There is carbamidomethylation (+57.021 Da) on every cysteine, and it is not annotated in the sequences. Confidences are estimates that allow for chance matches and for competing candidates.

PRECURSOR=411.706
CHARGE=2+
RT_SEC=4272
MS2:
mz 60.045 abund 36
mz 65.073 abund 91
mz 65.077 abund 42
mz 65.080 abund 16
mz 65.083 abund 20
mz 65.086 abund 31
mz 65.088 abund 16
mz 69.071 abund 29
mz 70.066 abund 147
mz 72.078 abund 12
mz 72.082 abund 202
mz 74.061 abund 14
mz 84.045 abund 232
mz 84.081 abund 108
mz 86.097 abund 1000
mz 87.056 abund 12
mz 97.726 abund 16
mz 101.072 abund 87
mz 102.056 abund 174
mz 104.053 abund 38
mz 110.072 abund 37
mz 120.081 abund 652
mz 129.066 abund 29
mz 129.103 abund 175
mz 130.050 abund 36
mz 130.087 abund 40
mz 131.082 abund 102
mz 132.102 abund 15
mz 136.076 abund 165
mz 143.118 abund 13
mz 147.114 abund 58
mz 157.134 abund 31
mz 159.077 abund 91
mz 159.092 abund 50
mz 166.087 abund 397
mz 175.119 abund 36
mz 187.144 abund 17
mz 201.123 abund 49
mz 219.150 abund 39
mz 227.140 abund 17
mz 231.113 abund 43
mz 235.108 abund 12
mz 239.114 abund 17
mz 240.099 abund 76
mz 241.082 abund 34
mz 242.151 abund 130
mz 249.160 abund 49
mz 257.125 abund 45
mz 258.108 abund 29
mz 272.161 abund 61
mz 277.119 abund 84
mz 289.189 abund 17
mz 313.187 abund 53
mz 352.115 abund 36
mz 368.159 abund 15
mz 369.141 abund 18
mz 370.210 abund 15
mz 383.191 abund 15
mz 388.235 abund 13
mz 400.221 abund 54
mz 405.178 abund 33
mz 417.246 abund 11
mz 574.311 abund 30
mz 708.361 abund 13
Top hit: SAIQQEF
P(correct): 0.80
Competing matches: none in contention
Measured neutral mass: 821.397 Da
Assignments: 60.045 (a1); 84.045 (imm(E-H2O)); 86.097 (imm(L/I)); 101.072 (imm(Q)); 102.056 (imm(E)); 120.081 (imm(F)); 131.082 (a2); 159.077 (b2); 166.087 (y1); 240.099 (int QE-H2O); 242.151 (int IQ); 257.125 (int QQ); 258.108 (int QE); 272.161 (b3); 277.119 (y2-H2O); 313.187 (int AIQ); 370.210 (int IQQ); 383.191 (b4-NH3); 400.221 (b4); 405.178 (y3-H2O)

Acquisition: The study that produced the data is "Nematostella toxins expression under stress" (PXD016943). Source species: Nematostella vectensis. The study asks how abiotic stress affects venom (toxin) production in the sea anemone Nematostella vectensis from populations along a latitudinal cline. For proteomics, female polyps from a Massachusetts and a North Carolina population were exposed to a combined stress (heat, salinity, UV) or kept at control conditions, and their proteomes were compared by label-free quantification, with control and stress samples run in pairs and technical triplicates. The sample: material: whole polyps (3 females pooled); strain: North Carolina population; treatment: control (20 °C, normal conditions). The digesting enzyme was trypsin. The instrument was Q Exactive, and the fragmentation method was HCD.